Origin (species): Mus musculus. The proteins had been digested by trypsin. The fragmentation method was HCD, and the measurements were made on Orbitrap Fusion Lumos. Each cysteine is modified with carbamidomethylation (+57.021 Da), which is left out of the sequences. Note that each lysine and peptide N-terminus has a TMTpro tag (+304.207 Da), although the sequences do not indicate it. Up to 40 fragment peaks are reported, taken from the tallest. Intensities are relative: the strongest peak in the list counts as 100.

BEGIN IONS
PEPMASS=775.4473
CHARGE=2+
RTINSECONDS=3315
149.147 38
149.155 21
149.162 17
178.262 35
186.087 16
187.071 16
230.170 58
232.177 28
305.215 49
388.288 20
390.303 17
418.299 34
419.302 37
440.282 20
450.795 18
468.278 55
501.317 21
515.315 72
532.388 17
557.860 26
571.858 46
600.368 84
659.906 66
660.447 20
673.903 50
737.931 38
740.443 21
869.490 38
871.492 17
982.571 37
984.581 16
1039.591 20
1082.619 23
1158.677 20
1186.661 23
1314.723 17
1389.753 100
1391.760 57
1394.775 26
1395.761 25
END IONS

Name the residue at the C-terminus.
Glycine, written G.

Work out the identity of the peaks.
1082.619 y7; 468.278 b1 +Y; 571.858 b4^2 +KEL; 600.368 b5^2 +G; 673.903 b6^2 +F; 737.931 b7^2 +Q; 186.087 y2-H2O; 187.071 y2-NH3; 440.282 a1; 305.215 whole tag

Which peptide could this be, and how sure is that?
YKELGFQG
Estimated confidence: secure, 98%